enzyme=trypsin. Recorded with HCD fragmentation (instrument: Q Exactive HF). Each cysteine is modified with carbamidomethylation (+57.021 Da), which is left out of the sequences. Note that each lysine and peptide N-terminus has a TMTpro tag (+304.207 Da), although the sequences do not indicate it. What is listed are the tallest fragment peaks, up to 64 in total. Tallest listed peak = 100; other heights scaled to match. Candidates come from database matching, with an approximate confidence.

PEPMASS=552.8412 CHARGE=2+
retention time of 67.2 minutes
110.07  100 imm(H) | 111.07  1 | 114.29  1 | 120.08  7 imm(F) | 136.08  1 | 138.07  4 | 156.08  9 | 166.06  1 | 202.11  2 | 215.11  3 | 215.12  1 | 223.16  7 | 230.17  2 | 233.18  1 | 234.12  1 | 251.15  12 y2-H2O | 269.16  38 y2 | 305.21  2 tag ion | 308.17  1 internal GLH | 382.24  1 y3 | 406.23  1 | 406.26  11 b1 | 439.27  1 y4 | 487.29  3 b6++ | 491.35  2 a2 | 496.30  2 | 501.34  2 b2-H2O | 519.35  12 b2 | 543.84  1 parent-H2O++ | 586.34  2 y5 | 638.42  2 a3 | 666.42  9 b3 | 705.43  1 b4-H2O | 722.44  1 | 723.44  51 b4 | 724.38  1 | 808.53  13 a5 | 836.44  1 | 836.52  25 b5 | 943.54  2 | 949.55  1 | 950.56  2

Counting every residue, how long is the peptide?
Its length is 7 residues.

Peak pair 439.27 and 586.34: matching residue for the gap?
Observed difference: 147.07. Matching residue: phenylalanine (F). Residue mass: 147.07.

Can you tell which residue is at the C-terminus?
Leucine or isoleucine, symbol L/I.

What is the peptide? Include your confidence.
- TLFGLHL: 99%

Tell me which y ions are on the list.
y2, y3, y4 and y5.

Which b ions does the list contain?
b1, b2, b3, b4, b5 and b6.

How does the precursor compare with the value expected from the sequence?
The error is +1.3 ppm, given a calculated m/z of 552.8405.